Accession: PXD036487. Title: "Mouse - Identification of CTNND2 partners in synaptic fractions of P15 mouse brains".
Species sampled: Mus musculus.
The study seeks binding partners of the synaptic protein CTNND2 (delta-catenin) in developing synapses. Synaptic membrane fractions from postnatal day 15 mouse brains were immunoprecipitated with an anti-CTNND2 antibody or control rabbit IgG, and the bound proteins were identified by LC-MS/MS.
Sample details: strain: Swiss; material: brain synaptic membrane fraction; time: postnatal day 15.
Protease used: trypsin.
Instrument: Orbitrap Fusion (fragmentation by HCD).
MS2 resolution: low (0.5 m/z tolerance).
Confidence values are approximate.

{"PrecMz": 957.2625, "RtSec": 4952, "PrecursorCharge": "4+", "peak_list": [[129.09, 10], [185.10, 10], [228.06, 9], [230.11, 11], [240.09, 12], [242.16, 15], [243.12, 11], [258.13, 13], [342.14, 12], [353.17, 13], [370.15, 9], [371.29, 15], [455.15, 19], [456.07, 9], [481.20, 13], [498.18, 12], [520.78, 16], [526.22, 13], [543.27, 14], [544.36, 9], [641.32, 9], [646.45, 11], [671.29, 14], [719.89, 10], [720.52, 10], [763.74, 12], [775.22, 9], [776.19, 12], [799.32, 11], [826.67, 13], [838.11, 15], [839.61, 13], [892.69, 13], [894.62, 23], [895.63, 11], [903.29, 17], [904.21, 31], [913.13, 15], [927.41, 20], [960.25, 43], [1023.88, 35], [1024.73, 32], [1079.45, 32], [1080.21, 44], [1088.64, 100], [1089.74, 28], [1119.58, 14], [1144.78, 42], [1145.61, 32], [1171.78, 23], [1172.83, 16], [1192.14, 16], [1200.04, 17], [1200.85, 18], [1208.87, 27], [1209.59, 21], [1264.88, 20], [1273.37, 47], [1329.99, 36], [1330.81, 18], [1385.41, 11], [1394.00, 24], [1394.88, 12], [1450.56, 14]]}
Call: QETLAQQQLQLEQIQQLQQQLHQQLEEQKLR
Assignment confidence: secure
Lower-ranked matches: none found
Mods: none; Formula: C163H273N51O55; Precursor mass error: +2.0 ppm; Order taken from the database: Q1-E2, T3-A5, I14-Q15, L17-Q18, Q19-H22, Q23-R31
Explained peaks:
a2 230.11
b2-H2O 240.09
b2 258.13
b3-NH3 342.14
b4-NH3 455.15
b5-NH3 or y4-H2O 526.22
b5 543.27
b6 671.29
y18 3+ 763.74
b7 799.32
y13 2+ 839.61
b8 927.41
y15 2+ 960.25
y16 2+ 1023.88
y18 2+ 1144.78
y9 1171.78
y9 13C 1172.83
y19 2+ 1208.87
y20 2+ 1273.37
y21 2+ 1329.99
y22 2+ 1394.00
y23 2+ 1450.56